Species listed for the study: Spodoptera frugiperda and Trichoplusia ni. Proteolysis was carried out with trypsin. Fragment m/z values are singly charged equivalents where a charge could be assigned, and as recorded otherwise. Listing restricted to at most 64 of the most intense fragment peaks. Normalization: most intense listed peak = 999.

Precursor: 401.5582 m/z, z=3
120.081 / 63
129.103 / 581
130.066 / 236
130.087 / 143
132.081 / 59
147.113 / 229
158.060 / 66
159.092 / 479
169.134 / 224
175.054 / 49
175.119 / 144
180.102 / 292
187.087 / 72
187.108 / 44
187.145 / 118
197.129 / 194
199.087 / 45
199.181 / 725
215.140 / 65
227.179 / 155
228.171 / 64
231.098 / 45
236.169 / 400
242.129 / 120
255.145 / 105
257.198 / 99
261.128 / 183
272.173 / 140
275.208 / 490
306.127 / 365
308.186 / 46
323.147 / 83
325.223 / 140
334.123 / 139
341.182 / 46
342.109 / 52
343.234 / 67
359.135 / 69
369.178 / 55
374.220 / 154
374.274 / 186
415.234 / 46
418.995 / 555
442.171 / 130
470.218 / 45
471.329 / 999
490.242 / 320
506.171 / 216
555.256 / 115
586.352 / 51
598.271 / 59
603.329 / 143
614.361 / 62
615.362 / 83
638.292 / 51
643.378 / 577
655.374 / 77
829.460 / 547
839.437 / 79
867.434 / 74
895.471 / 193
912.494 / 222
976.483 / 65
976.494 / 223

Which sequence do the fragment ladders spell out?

Precursor m/z 401.5582 at 3+ works out to 1201.653 Da neutral mass.

Take water plus a proton (19.018) as the start and read the y series from the C-terminus:
y1 147.113: +128.095 = K
y2 275.208: +128.095 = K
y3 374.274: +99.066 = V
y4 471.329: +97.055 = P
y5 586.352: +115.023 = D
y6 643.378: +57.026 = G
y7 829.460: +186.082 = W
y8 976.494: +147.034 = M(+15.99)
From the end of the y ladder to the whole peptide (MH+): 226.17 = perhaps L/I + L/I

What the steps support is <226.17>M[Oxidation]WGDPVKK; they leave the rest open.

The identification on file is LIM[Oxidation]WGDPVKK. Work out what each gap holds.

LI accounts for the 226.17 gap (calc. 226.168).
The peptide's calculated mass is 1201.653 Da.

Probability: 0.99
Labelled peaks:
129.103	y1-H2O
130.087	y1-NH3
147.113	y1
159.092	W immonium
169.134	internal-PV-CO
197.129	internal-PV
199.181	a2
227.179	b2
228.171	internal-VK
236.169	y4(2+)
257.198	y2-H2O
261.128	internal-IM[Oxidation]
275.208	y2
306.127	internal-M[Oxidation]W-CO
325.223	internal-PVK
334.123	internal-M[Oxidation]W
359.135	internal-WGD
369.178	internal-GDPV
374.274	y3
415.234	y7(2+)
471.329	y4
506.171	internal-M[Oxidation]WGD
586.352	y5
643.378	y6
829.460	y7
912.494	y8-CH4SO
976.494	y8